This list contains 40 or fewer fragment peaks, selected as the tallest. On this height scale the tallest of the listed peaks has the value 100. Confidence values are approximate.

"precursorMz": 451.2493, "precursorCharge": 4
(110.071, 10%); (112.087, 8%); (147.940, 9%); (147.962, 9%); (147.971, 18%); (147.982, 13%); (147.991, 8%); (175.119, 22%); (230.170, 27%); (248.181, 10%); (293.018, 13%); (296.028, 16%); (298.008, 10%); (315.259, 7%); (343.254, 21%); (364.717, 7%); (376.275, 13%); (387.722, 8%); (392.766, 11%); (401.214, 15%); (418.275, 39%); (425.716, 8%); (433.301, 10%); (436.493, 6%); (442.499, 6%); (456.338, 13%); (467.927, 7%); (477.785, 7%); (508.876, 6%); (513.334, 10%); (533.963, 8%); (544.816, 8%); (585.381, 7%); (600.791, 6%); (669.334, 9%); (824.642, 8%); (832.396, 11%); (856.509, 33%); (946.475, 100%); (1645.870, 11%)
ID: [TMT6plex]-LIERDPYERPER (99%)
Monoisotopic mass: 1800.9685 Da | Precursor mass error: -0.2 ppm | Organism: Canis lupus | Precursor neutral mass: 1800.968 Da
Peaks accounted for:
175.119,y1
401.214,y3
946.475,y7
343.254,b1
456.338,b2
585.381,b3
856.509,b5
467.927,b9(3+)
669.334,y5-NH3
832.396,y6-NH3
600.791,y9-NH3(2+)
315.259,a1
112.087,immonium R-NH3
230.170,cleaved tag

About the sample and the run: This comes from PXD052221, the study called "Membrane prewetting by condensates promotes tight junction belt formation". Source organism: Canis lupus familiaris. Recorded for this sample: strain: MDCK-II. Protease used: trypsin. Acquired on Orbitrap Fusion Lumos.